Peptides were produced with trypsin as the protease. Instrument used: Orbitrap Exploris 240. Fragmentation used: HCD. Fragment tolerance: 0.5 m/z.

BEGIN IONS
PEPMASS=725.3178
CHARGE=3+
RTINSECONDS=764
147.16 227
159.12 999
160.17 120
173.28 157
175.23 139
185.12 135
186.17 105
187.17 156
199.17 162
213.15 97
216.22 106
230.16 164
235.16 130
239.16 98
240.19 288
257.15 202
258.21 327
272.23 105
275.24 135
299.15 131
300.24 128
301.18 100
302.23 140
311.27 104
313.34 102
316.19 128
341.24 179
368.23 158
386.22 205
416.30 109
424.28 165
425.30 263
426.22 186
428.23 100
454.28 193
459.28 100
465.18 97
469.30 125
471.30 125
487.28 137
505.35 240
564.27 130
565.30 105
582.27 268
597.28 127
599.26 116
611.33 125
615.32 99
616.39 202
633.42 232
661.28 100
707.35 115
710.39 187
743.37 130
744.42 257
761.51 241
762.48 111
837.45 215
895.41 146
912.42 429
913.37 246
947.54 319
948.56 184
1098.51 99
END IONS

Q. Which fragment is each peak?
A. y1 147.16, y2 275.24, y4 505.35, y5 633.42, y6 761.51, y8 947.54, b2 230.16, b4 454.28, b5 582.27, b6 710.39, b8 912.42, b9 1098.51, b12²⁺ 707.35, y2-NH3 258.21, y5-NH3 616.39, y6-NH3 744.42, b2-NH3 213.15, b3-H2O 299.15, b5-H2O 564.27, b8-NH3 895.41, immonium W 159.12, y6 iso1 762.48, b8 iso1 913.37, y8 iso1 948.56

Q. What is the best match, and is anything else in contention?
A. {"DNSHQQSDWESVQQTEQK": "very strong, 99%"}

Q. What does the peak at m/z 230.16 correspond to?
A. The peak at m/z 230.16 is the ion b2, which here means the first 2 residues (DN), charge 1+.

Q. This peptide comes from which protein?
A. Bee antiviral protein-1 (bap-1, A0A222LPT2), residues 1265 to 1282; it is shared, with other genes numbering 1.

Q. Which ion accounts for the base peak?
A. That's immonium W at m/z 159.12, in other words the immonium ion of tryptophan.

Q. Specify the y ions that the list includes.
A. y1, y2, y4, y5, y6 and y8.